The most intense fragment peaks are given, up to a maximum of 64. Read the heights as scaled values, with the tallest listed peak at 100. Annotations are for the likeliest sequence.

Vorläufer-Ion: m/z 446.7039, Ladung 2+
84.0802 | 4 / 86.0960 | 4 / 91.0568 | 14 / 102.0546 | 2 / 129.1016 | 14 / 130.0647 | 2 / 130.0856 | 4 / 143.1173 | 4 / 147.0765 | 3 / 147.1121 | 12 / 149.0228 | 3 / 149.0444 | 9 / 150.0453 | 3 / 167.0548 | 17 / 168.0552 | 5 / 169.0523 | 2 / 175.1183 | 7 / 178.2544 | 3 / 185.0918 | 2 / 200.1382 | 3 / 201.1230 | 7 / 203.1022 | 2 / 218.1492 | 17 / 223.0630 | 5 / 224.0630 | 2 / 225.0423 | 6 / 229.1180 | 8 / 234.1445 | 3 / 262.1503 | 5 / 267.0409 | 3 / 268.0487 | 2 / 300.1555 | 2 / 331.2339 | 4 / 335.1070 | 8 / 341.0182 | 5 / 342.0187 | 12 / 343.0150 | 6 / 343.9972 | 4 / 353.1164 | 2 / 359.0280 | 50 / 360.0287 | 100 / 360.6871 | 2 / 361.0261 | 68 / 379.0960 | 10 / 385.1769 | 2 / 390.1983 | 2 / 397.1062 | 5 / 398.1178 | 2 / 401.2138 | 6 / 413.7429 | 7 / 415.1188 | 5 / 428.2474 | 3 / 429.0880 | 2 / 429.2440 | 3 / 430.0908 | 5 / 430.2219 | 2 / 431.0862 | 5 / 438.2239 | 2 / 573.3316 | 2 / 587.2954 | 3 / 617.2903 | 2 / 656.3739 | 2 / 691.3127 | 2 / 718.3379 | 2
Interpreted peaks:
175.12,y1
401.21,y3
617.29,y5
718.34,y6
147.08,a2
102.05,immonium E
Candidate: SSTTDPER [90%]
Modifications: none; Formula: C34H57N11O17; Calculated mass: 891.3934 Da; Error: -0.2 ppm; Matched intensity: 4%; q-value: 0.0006

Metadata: The proteins were cleaved with trypsin. Frag. method: HCD.